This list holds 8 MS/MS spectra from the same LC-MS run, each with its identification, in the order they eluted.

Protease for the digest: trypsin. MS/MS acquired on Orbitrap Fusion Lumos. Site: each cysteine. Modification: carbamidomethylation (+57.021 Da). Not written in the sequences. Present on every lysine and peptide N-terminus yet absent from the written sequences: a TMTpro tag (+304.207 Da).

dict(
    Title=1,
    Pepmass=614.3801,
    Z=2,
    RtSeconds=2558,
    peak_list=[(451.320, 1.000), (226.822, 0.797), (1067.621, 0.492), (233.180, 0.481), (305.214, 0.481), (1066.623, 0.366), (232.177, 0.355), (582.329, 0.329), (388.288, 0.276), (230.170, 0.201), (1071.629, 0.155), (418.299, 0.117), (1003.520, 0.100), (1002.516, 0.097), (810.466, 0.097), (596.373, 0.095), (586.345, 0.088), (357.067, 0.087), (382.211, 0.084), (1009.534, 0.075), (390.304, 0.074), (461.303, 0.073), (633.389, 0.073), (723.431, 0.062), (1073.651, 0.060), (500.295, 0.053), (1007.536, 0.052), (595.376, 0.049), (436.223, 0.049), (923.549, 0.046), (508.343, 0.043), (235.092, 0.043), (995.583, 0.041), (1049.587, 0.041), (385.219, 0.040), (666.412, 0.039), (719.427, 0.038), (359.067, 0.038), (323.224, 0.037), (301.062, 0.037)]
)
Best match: LSGASGK (prob. 99%)
Precursor mass error: -1.9 ppm; Explained intensity: 30%; Observed mass: 1226.746 Da
Peak identities: 451.32 (y1+), 305.21 (intact tag), 418.30 (b1+), 810.47 (y6+), 390.30 (a1+), 633.39 (b4+), 723.43 (y5+), 595.38 (y3+), 508.34 (y2+), 666.41 (y4+)

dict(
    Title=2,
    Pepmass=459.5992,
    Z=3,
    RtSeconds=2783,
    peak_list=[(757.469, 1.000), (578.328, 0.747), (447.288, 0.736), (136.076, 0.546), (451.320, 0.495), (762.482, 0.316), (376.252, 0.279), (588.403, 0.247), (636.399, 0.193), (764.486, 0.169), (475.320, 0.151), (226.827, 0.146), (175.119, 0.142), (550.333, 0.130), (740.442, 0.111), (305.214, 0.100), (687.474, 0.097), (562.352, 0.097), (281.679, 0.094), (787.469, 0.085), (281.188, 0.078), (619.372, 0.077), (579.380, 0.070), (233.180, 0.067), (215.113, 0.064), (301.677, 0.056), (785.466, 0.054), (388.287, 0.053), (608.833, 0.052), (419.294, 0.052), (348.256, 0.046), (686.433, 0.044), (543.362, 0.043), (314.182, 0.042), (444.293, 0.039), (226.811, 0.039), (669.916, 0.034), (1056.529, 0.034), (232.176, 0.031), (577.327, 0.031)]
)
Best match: AAMYGQK (prob. 98%)
Precursor mass error: -1.5 ppm; Explained intensity: 53%; Observed mass: 1375.776 Da
Peak identities: 578.33 (b3+), 447.29 (b2+), 136.08 (Y immonium), 451.32 (y1+), 376.25 (b1+), 636.40 (y3+), 550.33 (a3+), 305.21 (intact tag), 562.35 (y2-NH3+), 281.68 (y2-NH3++), 619.37 (y3-NH3+), 579.38 (y2+), 419.29 (a2+), 348.26 (a1+)

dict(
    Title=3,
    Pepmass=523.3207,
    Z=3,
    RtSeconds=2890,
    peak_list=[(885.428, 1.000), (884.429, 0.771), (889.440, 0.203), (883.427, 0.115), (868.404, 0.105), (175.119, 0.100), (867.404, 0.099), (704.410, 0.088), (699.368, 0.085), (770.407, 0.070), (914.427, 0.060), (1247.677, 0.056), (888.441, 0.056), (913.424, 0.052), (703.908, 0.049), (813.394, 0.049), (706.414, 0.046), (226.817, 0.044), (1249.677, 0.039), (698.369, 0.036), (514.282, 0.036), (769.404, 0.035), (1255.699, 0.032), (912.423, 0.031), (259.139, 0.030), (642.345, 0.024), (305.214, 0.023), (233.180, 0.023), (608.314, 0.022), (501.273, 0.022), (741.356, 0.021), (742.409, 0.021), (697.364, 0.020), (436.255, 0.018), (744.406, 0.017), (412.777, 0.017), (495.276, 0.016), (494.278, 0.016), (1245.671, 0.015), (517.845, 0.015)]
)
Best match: SKPIVMER (prob. 90%)
Precursor mass error: -0.6 ppm; Explained intensity: 5%; Observed mass: 1566.940 Da
Peak identities: 175.12 (y1+), 305.21 (intact tag), 744.41 (y6+), 412.78 (b2++), 517.85 (b4++)

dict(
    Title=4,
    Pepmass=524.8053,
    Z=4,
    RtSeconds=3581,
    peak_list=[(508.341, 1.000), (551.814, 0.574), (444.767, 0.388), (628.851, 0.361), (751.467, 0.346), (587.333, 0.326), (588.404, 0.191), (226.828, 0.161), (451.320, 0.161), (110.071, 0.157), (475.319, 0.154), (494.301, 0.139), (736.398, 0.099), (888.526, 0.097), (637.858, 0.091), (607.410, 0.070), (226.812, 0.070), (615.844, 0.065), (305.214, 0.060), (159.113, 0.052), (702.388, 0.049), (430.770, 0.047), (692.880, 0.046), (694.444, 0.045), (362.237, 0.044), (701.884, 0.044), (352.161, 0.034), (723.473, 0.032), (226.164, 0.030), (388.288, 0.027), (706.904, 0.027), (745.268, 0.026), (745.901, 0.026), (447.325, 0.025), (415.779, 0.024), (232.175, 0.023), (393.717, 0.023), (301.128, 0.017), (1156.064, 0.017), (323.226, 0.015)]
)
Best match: GIIYHVDATQSVGK (prob. 99%)
Precursor mass error: -0.1 ppm; Explained intensity: 89%; Observed mass: 2095.192 Da
Peak identities: 508.34 (y2+), 551.81 (b7++), 444.77 (b5++), 628.85 (b9-H2O++), 751.47 (b4+), 587.33 (b8++), 588.40 (b3+), 451.32 (y1+), 110.07 (H immonium), 475.32 (b2+), 494.30 (b6++), 736.40 (b11-H2O++), 888.53 (b5+), 637.86 (b9++), 607.41 (y3+), 305.21 (intact tag), 702.39 (b10++ iso1), 692.88 (b10-H2O++), 694.44 (y4+), 362.24 (b1+), 701.88 (b10++), 352.16 (int(HVD)), 723.47 (a4+), 226.16 (y1++), 745.90 (y11-H2O++), 447.33 (a2+), 301.13 (int(YH))

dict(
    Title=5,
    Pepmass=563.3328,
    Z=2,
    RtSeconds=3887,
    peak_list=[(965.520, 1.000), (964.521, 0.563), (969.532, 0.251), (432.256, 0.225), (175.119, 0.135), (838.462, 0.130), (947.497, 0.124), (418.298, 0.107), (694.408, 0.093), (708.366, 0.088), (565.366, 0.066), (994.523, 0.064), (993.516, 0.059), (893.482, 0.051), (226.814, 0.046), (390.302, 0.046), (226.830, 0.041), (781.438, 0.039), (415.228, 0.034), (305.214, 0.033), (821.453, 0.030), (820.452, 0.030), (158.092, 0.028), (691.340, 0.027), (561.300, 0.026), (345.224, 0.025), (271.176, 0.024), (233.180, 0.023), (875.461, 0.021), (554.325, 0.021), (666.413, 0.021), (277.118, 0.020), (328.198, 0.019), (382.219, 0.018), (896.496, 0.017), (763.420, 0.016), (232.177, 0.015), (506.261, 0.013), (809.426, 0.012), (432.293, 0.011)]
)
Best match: IFESGLR (prob. 99%)
Precursor mass error: -0.4 ppm; Explained intensity: 35%; Observed mass: 1124.651 Da
Peak identities: 432.26 (y4+), 175.12 (y1+), 838.46 (b5+), 418.30 (b1+), 694.41 (b3+), 708.37 (y6+), 565.37 (b2+), 390.30 (a1+), 781.44 (b4+), 415.23 (y4-NH3+), 305.21 (intact tag), 821.45 (b5-H2O+ iso1), 820.45 (b5-H2O+), 158.09 (y1-NH3+), 691.34 (y6-NH3+), 561.30 (y5+), 345.22 (y3+), 271.18 (y2-NH3+), 554.33 (precursor-H2O++), 666.41 (a3+), 328.20 (y3-NH3+)

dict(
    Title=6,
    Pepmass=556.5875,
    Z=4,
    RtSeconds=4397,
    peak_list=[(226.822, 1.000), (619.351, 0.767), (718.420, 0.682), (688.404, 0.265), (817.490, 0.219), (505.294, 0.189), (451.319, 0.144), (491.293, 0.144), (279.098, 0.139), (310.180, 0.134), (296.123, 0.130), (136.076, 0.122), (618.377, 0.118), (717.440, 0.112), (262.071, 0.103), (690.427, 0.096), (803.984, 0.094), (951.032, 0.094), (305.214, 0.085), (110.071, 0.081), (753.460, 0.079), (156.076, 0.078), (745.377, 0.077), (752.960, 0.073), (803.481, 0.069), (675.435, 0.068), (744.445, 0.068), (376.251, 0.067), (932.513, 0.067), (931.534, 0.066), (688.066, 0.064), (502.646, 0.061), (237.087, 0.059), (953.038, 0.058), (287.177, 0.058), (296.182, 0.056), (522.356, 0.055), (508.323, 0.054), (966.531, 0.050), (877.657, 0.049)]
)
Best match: AEITASLVKELRER (prob. 90%)
Precursor mass error: -1.6 ppm; Explained intensity: 21%; Observed mass: 2222.321 Da
Peak identities: 817.49 (b10-NH3++), 505.29 (b2+), 618.38 (b3+), 717.44 (y9++), 803.98 (y11++ iso1), 305.21 (intact tag), 753.46 (y10++ iso1), 752.96 (y10++), 803.48 (y11++), 744.45 (y10-NH3++), 376.25 (b1+), 287.18 (y4++)

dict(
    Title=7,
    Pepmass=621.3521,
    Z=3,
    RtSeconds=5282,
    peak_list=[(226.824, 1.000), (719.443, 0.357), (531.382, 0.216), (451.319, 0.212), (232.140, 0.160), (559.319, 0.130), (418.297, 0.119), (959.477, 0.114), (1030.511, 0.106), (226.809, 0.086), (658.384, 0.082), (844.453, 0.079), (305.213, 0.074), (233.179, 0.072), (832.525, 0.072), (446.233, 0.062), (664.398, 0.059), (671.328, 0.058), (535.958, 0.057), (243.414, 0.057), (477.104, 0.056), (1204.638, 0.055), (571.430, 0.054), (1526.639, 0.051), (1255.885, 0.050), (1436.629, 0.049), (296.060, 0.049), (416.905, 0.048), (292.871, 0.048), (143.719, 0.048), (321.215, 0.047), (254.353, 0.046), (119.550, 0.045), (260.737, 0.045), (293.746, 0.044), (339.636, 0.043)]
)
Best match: LIMGLADGEVLVDGR (prob. 99%)
Precursor mass error: +2.2 ppm; Explained intensity: 41%; Observed mass: 1861.034 Da
Peak identities: 719.44 (b4+), 531.38 (b2+), 232.14 (y2+), 559.32 (y5+), 418.30 (b1+), 959.48 (y9+), 1030.51 (y10+), 658.38 (y6+), 844.45 (y8+), 305.21 (intact tag), 832.53 (b5+), 446.23 (y4+), 1204.64 (b9+)

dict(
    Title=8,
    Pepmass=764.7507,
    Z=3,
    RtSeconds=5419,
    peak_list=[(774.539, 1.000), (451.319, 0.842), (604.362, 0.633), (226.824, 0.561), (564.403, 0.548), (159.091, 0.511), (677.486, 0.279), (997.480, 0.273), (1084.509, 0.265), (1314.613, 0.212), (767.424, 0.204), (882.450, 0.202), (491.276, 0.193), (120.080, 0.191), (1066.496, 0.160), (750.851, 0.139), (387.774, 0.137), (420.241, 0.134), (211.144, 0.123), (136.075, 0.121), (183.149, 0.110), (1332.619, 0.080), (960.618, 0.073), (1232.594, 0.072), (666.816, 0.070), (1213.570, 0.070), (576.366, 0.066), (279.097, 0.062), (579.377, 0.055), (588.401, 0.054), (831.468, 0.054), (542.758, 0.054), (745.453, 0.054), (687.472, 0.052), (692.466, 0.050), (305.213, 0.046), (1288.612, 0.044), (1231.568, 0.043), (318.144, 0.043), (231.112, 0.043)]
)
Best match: DALYDDSFTWPLIK (prob. 99%)
Precursor mass error: -1.4 ppm; Explained intensity: 83%; Observed mass: 2291.230 Da
Peak identities: 774.54 (y4+), 451.32 (y1+), 604.36 (b3+), 564.40 (y2+), 159.09 (W immonium), 677.49 (y3+), 997.48 (b6+), 1084.51 (b7+), 1314.61 (b9-H2O+), 767.42 (b4+), 882.45 (b5+), 491.28 (b2+), 120.08 (F immonium), 1066.50 (b7-H2O+), 387.77 (y4++), 420.24 (b1+), 211.14 (int(PL)), 136.08 (Y immonium), 183.15 (int(PL-CO)), 1332.62 (b9+), 960.62 (y5+), 1213.57 (b8-H2O+), 576.37 (a3+), 279.10 (int(YD)), 305.21 (intact tag), 1231.57 (b8+)